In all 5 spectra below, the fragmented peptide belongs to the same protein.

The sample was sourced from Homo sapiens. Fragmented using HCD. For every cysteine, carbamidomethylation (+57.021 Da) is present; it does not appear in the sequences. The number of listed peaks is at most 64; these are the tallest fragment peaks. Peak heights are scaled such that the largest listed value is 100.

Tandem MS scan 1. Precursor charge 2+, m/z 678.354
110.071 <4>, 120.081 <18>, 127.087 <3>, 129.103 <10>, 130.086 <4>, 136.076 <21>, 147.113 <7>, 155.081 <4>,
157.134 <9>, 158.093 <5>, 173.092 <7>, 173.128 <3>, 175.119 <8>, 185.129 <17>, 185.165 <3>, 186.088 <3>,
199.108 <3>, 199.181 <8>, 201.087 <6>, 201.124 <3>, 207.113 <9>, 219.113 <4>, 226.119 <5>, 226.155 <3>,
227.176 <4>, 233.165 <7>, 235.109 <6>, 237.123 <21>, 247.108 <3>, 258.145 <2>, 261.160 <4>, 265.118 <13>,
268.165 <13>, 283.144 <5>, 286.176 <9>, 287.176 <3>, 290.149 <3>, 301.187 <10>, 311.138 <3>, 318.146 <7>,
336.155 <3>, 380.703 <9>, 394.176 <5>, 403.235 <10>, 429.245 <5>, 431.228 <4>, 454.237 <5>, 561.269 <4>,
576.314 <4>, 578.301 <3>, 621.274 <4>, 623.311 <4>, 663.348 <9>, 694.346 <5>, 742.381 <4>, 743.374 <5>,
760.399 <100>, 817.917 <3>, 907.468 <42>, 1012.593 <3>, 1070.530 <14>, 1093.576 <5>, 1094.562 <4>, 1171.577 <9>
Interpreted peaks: 760.399 y7, 907.468 y8, 136.076 immonium Y, 237.123 int. TY-CO, 120.081 immonium F, 185.129 b2, 1070.530 y9, 268.165 b3-H2O, 265.118 int. TY, 129.103 y1-H2O, 301.187 y3, 1171.577 y10, 286.176 b3, 157.134 a2, 207.113 int. SF-CO, 380.703 y7++, 663.348 y6, 318.146 int. ATY-H2O, 147.113 y1, 173.092 int. AT, 235.109 int. SF, 283.144 int. YF-CO, 743.374 y7-NH3, 429.245 y4, 158.093 int. QG-CO, 454.237 y8++, 431.228 b4-H2O, 576.314 y5, 155.081 int. GP, 742.381 y7-H2O, 130.086 y1-NH3, 311.138 int. YF, 336.155 int. ATY, 247.108 int. TY-H2O, 127.087 int. GP-CO, 578.301 b5-H2O, 186.088 int. QG, 226.155 y2-H2O
Peptide: LATYFPSFQGPK - 0.99

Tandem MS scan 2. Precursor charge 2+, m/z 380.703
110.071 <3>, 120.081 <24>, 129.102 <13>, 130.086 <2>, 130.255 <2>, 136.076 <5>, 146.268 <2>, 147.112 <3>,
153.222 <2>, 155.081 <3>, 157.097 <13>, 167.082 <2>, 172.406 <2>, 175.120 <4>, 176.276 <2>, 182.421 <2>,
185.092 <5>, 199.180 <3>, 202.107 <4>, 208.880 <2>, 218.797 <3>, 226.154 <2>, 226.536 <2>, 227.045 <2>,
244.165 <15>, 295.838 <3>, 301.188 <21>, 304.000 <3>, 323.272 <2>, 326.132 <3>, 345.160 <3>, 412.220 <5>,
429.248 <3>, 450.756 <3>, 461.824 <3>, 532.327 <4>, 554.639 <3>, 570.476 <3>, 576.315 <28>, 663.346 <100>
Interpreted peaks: 663.346 y6, 576.315 y5, 120.081 immonium F, 301.188 y3, 244.165 y2, 129.102 y1-H2O, 157.097 a2, 185.092 b2, 412.220 y4-NH3, 147.112 y1, 155.081 int. GP, 429.248 y4, 226.154 y2-H2O, 130.086 y1-NH3, 167.082 b2-H2O
Peptide: PSFQGPK - 0.99

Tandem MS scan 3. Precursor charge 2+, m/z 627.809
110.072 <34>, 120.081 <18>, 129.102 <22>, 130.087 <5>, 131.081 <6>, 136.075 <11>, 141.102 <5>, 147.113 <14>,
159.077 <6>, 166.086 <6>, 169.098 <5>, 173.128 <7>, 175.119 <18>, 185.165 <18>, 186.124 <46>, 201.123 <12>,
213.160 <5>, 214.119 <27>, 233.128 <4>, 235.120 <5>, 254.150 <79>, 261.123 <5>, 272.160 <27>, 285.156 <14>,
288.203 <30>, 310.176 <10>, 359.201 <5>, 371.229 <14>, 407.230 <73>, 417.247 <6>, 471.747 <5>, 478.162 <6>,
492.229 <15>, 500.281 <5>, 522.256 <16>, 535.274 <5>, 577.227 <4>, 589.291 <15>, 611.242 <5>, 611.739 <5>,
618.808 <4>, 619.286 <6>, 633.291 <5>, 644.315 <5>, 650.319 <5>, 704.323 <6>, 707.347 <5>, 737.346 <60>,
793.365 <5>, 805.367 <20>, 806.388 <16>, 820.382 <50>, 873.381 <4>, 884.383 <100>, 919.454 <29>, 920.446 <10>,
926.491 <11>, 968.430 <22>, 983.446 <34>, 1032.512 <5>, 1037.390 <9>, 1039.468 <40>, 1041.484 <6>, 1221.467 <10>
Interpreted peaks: 884.383 y7, 254.150 b3-H2O, 407.230 y3, 737.346 y6, 820.382 y7-CH4SO, 983.446 y8, 919.454 y8-CH4SO, 272.160 b3, 129.102 y1-H2O, 185.165 int. LV-CO, 522.256 y4, 492.229 y8++, 371.229 b4, 147.113 y1, 201.123 int. SL, 136.075 immonium Y, 310.176 y2, 173.128 int. SL-CO, 478.162 int. M[Oxidation]SQD, 131.081 a2, 159.077 b2, 261.123 int. PY, 650.319 y5, 130.087 y1-NH3, 213.160 int. LV, 633.291 y5-NH3, 233.128 int. PY-CO
Peptide: ASLVM[Oxidation]SQDPYK - 0.99

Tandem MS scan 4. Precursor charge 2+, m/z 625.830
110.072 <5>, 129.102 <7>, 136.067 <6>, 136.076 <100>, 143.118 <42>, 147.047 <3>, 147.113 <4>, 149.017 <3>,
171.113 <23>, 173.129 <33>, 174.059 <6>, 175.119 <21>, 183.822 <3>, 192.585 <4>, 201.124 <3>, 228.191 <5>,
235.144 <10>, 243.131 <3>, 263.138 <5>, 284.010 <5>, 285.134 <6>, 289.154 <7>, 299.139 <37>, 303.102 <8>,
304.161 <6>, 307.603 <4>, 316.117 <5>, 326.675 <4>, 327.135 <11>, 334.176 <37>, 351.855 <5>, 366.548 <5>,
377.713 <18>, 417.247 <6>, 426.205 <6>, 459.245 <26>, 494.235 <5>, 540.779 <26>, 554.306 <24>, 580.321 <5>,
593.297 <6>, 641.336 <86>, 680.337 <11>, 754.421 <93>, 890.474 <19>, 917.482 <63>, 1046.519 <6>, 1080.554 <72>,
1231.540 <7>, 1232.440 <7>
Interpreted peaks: 136.076 immonium Y, 754.421 y6, 641.336 y5, 1080.554 y8, 917.482 y7, 143.118 a2, 334.176 b3, 299.139 int. YY-CO, 173.129 int. LS-CO, 459.245 y7++, 540.779 y8++, 554.306 y4, 171.113 b2, 175.119 y1, 377.713 y6++, 327.135 int. YY, 235.144 int. VY-CO, 417.247 y3, 304.161 y2, 426.205 int. VYY, 263.138 int. VY, 110.072 immonium H, 201.124 int. LS
Peptide: AVYYLSHLER - 0.99

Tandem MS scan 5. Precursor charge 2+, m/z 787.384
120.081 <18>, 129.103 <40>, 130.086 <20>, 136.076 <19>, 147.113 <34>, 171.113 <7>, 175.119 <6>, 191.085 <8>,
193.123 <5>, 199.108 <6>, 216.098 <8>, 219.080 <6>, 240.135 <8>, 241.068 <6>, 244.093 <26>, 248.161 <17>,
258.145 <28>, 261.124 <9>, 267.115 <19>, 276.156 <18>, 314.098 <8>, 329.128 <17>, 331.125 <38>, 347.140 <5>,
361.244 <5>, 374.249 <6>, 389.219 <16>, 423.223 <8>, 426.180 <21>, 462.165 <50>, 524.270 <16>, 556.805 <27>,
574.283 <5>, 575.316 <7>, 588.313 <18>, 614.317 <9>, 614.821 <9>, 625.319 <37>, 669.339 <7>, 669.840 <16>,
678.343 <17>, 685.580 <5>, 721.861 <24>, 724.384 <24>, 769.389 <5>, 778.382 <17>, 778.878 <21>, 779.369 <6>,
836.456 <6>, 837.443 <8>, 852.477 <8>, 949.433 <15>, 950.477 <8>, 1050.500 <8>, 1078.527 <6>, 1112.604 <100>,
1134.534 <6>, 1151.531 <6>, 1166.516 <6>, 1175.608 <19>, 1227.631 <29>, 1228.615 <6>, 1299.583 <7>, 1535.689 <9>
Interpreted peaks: 1112.604 y9, 462.165 b4, 129.103 y1-H2O, 331.125 int. SQD, 625.319 y5, 147.113 y1, 1227.631 y10, 258.145 y2-H2O, 556.805 y9++, 244.093 int. QD, 721.861 y12++, 724.384 y6, 778.878 parent-NH3++, 130.086 y1-NH3, 136.076 immonium Y, 120.081 immonium F, 276.156 y2, 678.343 y11++, 329.128 b3-H2O, 778.382 parent-H2O++, 524.270 y4, 389.219 int. PYK, 669.840 y11-NH3++, 949.433 b8, 614.821 y10++ iso1, 261.124 int. PY, 614.317 y10++, 191.085 a2, 852.477 y7, 423.223 y3, 216.098 int. SQ, 1050.500 b9, 669.339 y11-H2O++, 1134.534 b10-NH3, 219.080 b2, 1151.531 b10, 347.140 b3
Peptide: MSQDPYKVTTFEK - 0.99

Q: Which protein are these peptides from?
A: Guanine nucleotide-binding protein subunit alpha-15 (GNA15, P30679).

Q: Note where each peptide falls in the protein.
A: ASLVMSQDPYK (113-123), MSQDPYKVTTFEK (117-129), AVYYLSHLER (160-169), LATYFPSFQGPK (291-302), PSFQGPK (296-302).

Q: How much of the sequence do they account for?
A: 39 of 374 residues (10%).